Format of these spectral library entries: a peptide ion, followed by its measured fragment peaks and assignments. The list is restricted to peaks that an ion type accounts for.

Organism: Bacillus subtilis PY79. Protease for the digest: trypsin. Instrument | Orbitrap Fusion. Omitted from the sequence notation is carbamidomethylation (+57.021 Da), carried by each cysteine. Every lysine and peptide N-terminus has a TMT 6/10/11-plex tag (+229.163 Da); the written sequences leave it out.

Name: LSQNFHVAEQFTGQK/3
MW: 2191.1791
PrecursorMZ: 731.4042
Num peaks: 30
110.072 542 immonium H
120.081 204 immonium F
230.171 603 intact tag
315.260 47 a1+
343.255 70 b1+
376.277 273 y1+
430.287 48 b2+
504.335 81 y2+
558.348 186 b3+
561.357 253 y3+
644.395 71 y4-H2O+
662.405 286 y4+
672.389 707 b4+
791.462 344 y5-H2O+
809.474 217 y5+
819.457 999 b5+
920.509 69 y6-NH3+
928.521 381 a6+
937.530 85 y6+
956.517 832 b6+
1027.595 59 a7+
1048.562 53 y7-H2O+
1055.582 254 b7+
1066.574 107 y7+
1120.589 65 y8-NH3+
1126.622 147 b8+
1137.612 272 y8+
1236.684 63 y9+
1255.666 139 b9+
1383.722 57 b10+
Confidence in the match: confident, 99%

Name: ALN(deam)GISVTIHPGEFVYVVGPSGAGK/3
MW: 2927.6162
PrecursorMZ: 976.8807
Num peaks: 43
110.071 598 immonium H
120.081 142 immonium F
136.076 180 immonium Y
155.082 78 internal PG
230.171 999 intact tag
235.120 79 internal HP
273.213 80 a1+
284.125 284 internal PGE
301.208 189 b1+
376.278 503 y1+
386.298 71 a2+
414.293 200 b2+
431.194 265 internal PGEF
433.299 278 y2+
504.336 55 y3+
529.321 866 b3+
530.267 99 internal PGEFV
561.358 220 y4+
586.342 139 b4+
648.390 60 y5+
693.329 107 internal PGEFVY
699.429 217 b5+
745.444 443 y6+
760.927 85 y13-H2O++
768.451 169 b6-H2O+
786.461 271 b6+
802.467 904 y7+
857.533 72 a7+
867.522 74 b7-H2O+
884.506 128 y8-NH3+
885.530 255 b7+
901.538 469 y8+
968.569 331 b8-H2O+
986.583 469 b8+
1000.606 131 y9+
1071.672 67 a9+
1072.675 76 a9+ M+1
1081.655 157 b9-H2O+
1099.662 377 b9+
1236.725 253 b10+
1519.844 162 b13+
1666.909 180 b14+
1667.912 202 b14+ M+1
Confidence in the match: confident, 99%